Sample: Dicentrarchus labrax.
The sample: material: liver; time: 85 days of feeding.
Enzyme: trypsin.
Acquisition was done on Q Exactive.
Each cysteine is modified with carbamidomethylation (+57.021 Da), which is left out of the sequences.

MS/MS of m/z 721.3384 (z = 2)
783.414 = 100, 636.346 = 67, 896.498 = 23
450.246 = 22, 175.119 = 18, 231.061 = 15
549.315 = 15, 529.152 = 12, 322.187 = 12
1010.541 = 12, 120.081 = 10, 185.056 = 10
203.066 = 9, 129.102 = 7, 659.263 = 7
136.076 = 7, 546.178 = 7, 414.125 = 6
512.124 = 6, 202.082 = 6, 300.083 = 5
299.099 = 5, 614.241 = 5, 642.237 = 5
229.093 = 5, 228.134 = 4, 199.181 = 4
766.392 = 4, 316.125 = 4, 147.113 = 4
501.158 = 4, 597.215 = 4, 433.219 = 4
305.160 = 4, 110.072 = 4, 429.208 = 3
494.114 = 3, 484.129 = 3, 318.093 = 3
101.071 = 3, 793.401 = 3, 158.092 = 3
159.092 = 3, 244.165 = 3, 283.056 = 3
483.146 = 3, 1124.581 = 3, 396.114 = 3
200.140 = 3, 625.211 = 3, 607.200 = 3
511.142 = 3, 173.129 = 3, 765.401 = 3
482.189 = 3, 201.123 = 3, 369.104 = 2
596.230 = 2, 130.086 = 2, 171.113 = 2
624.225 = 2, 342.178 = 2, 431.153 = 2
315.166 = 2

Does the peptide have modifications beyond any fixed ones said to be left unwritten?
None to report.

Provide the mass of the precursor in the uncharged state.
Result 1440.662 Da; calc: (m/z − 1.00728) × 2.

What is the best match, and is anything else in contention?
DDSNNLFSVQFR 99%

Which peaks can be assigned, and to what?
y1 = 175.119 | y2 = 322.187 | y3 = 450.246 | y4 = 549.315 | y5 = 636.346 | y6 = 783.414 | y7 = 896.498 | y8 = 1010.541 | y9 = 1124.581 | b2 = 231.061 | b3 = 318.093 | b5 = 546.178 | b6 = 659.263 | y1-NH3 = 158.092 | y2-NH3 = 305.160 | y3-NH3 = 433.219 | y6-H2O = 765.401 | y6-NH3 = 766.392 | b3-H2O = 300.083 | b4-H2O = 414.125 | b5-NH3 = 529.152 | b6-NH3 = 642.237 | a2 = 203.066 | internal NL-CO = 200.140 | internal SN = 202.082 | internal NL = 228.134 | internal NN = 229.093 | internal SVQ = 315.166 | internal SNN = 316.125 | internal NNL = 342.178 | internal SNNL = 429.208 | internal DSNN = 431.153 | imm Q = 101.071 | imm F = 120.081

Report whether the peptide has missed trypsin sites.
Missed cleavages: none.